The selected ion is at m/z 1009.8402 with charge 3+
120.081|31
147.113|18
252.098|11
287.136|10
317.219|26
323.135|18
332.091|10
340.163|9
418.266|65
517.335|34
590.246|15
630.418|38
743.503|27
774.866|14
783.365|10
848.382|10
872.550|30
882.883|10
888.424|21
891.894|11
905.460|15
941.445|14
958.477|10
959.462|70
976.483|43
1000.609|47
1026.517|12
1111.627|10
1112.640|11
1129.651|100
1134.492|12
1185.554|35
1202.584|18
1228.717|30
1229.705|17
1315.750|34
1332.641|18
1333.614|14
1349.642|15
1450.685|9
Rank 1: [+57.0215]-QTAPIHAEAPEFTDM[+15.9949]SVEQEILVTGIK - uncertain, 55%
Marked peaks:
m/z 120.081: imm. F
m/z 147.113: y1
m/z 287.136: b2
m/z 317.219: y3
m/z 340.163: b3-H2O
m/z 418.266: y4
m/z 517.335: y5
m/z 590.246: int. PEFTD
m/z 630.418: y6
m/z 743.503: y7
m/z 783.365: b14 2+
m/z 848.382: b15-NH3 2+
m/z 872.550: y8
m/z 888.424: b8-NH3
m/z 891.894: b16-NH3 2+
m/z 905.460: b8
m/z 958.477: b9-H2O
m/z 959.462: b9-NH3
m/z 976.483: b9
m/z 1000.609: y9
m/z 1026.517: y18 2+
m/z 1111.627: y10-H2O
m/z 1129.651: y10
m/z 1134.492: b20-NH3 2+
m/z 1185.554: b11-NH3
m/z 1202.584: b11
m/z 1228.717: y11
m/z 1315.750: y12
m/z 1332.641: b12-NH3
m/z 1349.642: b12
m/z 1450.685: b13

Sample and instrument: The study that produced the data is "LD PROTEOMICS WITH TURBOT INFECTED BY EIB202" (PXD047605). Sample: Scophthalmus maximus. Sample conditions: material: liver lipid droplets; time: 48 hours post-injection; treatment: PBS injection (control). Peptides were generated by digestion with trypsin. The measurements used Q Exactive HF as the mass spectrometer and HCD for fragmentation.